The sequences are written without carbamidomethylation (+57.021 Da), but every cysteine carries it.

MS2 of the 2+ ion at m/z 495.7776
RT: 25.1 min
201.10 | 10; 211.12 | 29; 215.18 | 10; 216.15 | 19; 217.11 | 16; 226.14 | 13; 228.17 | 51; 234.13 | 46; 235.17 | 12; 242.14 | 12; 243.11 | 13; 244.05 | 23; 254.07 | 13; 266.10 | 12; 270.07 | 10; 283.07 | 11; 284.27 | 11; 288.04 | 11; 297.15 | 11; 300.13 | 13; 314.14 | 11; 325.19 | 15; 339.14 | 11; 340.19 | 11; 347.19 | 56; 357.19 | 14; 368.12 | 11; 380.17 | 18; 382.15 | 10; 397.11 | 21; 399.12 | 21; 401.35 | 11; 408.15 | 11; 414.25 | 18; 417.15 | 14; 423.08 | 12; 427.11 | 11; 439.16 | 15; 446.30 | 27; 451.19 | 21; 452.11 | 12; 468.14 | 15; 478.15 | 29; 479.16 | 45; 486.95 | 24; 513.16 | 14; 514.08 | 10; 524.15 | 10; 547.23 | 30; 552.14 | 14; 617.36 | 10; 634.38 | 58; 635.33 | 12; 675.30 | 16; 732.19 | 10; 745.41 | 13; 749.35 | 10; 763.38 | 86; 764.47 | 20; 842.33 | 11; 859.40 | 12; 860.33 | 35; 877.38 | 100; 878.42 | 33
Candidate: INESTVLSK (99%)
Mods: none
Formula: C42H75N11O16
Monoisotopic mass: 989.5393 Da
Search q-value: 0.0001
From protein: Uncharacterized protein YxbA (yxbA, P46325)
Residues: 2-10
Neutral mass: 989.541 Da
Annotation: 211.12: b2-NH3 | 216.15: y2-H2O | 228.17: b2 | 234.13: y2 | 339.14: b3-H2O | 347.19: y3 | 357.19: b3 | 382.15: y7^2+ | 427.11: b4-NH3 | 446.30: y4 | 486.95: parent-H2O^2+ | 547.23: y5 | 617.36: y6-NH3 | 634.38: y6 | 635.33: y6 isotope | 745.41: y7-H2O | 763.38: y7 | 764.47: y7 isotope | 859.40: y8-H2O | 877.38: y8 | 878.42: y8 isotope

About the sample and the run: Sampled organism(s): Bacillus subtilis subsp. subtilis NCIB 3610 = ATCC 6051 = DSM 10. The sample: strain: NCIB 3610; material: pellicle biofilm cells; time: 32 h. The digest was prepared with trypsin. Note that fragmentation was by HCD. MS2 resolution: low (0.5 m/z tolerance).